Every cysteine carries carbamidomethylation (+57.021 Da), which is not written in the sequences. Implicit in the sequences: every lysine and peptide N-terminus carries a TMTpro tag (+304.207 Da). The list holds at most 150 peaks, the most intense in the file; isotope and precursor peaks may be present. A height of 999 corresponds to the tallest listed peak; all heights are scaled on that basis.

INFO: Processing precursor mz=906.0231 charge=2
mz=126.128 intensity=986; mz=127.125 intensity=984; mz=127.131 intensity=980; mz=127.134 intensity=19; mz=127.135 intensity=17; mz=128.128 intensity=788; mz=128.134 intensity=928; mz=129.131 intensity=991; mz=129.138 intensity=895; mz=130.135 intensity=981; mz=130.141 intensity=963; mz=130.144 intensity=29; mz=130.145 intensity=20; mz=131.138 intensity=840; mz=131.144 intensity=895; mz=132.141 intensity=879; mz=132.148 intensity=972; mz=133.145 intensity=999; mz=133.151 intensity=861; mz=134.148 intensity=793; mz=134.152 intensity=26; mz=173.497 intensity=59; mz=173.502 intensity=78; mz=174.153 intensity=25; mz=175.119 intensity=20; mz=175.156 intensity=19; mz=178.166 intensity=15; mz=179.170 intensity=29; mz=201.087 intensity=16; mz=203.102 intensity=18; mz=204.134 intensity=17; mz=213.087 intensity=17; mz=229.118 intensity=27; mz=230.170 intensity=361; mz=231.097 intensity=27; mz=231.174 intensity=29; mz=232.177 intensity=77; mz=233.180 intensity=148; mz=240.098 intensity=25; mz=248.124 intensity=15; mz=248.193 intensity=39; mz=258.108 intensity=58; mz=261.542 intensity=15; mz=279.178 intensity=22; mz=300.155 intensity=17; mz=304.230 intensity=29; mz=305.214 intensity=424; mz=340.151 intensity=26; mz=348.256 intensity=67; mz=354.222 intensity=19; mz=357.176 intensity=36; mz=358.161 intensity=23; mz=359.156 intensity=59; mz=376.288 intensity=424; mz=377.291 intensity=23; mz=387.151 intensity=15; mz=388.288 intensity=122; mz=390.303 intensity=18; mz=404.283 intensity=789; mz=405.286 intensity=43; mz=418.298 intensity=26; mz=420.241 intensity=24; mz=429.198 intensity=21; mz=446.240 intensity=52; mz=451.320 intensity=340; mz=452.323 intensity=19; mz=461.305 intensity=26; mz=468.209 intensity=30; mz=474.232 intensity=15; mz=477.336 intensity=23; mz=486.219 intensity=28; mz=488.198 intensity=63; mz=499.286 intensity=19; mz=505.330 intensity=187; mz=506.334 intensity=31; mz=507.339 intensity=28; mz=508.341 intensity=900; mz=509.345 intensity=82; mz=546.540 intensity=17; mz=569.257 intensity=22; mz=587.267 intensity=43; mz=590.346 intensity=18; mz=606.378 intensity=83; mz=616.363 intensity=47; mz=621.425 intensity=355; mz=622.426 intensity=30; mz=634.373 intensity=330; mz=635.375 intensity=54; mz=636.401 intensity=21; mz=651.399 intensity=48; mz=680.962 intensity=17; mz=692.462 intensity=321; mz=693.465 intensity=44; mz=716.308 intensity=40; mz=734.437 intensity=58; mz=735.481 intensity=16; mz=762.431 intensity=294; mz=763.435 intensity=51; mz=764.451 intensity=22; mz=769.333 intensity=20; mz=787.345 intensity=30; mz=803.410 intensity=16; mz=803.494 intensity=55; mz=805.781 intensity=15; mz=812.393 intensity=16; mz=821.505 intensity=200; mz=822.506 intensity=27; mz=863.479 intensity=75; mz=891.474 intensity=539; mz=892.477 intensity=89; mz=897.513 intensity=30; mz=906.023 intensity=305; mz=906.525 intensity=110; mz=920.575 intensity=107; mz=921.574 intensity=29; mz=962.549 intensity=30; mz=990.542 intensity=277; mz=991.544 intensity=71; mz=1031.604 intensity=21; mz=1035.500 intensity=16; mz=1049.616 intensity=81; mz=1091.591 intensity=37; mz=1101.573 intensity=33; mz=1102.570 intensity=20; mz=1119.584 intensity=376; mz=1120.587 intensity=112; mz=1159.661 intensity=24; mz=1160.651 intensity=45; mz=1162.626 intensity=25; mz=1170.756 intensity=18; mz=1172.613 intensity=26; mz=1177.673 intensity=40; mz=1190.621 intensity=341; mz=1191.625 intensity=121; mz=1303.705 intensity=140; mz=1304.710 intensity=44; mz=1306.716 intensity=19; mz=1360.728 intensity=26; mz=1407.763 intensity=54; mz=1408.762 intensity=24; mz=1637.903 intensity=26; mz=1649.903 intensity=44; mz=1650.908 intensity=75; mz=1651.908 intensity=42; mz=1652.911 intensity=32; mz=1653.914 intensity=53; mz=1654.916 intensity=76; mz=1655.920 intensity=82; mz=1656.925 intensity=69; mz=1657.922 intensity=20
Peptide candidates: {"VTEQEVEAIGK": "99%"}
Molecular formula: C67[13C]14H137N15[15N]4O26; Theoretical neutral mass: 1810.0333 Da; Mass error: -0.9 ppm; Bond coverage: 10 of 10; Neutral mass: 1810.032 Da
Annotated peaks: 126.128 (reporter), 127.125 (reporter), 127.131 (reporter), 127.134 (reporter), 127.135 (reporter), 128.128 (reporter), 128.134 (reporter), 129.131 (reporter), 129.138 (reporter), 130.135 (reporter), 130.141 (reporter), 130.144 (reporter), 130.145 (reporter), 131.138 (reporter), 131.144 (reporter), 132.141 (reporter), 132.148 (reporter), 133.145 (reporter), 133.151 (reporter), 134.148 (reporter), 134.152 (reporter), 201.087 (internal-EA), 203.102 (internal-TE-CO), 213.087 (internal-TE-H2O), 229.118 (internal-EV), 231.097 (internal-TE), 240.098 (internal-EQ-H2O), 258.108 (internal-EQ), 300.155 (internal-VEA), 305.214 (cleaved tag), 340.151 (internal-EVE-H2O), 357.176 (internal-QEV), 358.161 (internal-EVE), 359.156 (internal-TEQ), 376.288 (a1), 377.291 (a1+i), 387.151 (internal-EQE), 404.283 (b1), 405.286 (b1+i), 429.198 (internal-EVEA), 451.320 (y1), 452.323 (y1+i), 477.336 (a2), 486.219 (internal-EQEV), 488.198 (internal-TEQE), 505.330 (b2), 506.334 (b2+i), 508.341 (y2), 509.345 (y2+i), 606.378 (a3), 616.363 (b3-H2O), 621.425 (y3), 622.426 (y3+i), 634.373 (b3), 635.375 (b3+i), 692.462 (y4), 693.465 (y4+i), 734.437 (a4), 762.431 (b4), 763.435 (b4+i), 803.494 (y5-H2O), 821.505 (y5), 822.506 (y5+i), 863.479 (a5), 891.474 (b5), 892.477 (b5+i), 897.513 (precursor-NH3²⁺), 906.023 (precursor²⁺), 906.525 (precursor²⁺+i), 920.575 (y6), 921.574 (y6+i), 962.549 (a6), 990.542 (b6), 991.544 (b6+i), 1031.604 (y7-H2O), 1049.616 (y7), 1091.591 (a7), 1101.573 (b7-H2O), 1102.570 (b7-H2O+i), 1119.584 (b7), 1120.587 (b7+i), 1159.661 (y8-H2O), 1160.651 (y8-NH3), 1162.626 (a8), 1172.613 (b8-H2O), 1177.673 (y8), 1190.621 (b8), 1191.625 (b8+i), 1303.705 (b9), 1304.710 (b9+i), 1306.716 (y9), 1360.728 (b10), 1407.763 (y10), 1408.762 (y10+i)

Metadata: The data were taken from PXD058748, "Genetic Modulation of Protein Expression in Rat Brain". Sample source (organism): Rattus norvegicus. Experimental condition: material: whole brain. Peptides were generated by digestion with trypsin. These are HCD spectra acquired on Orbitrap Fusion.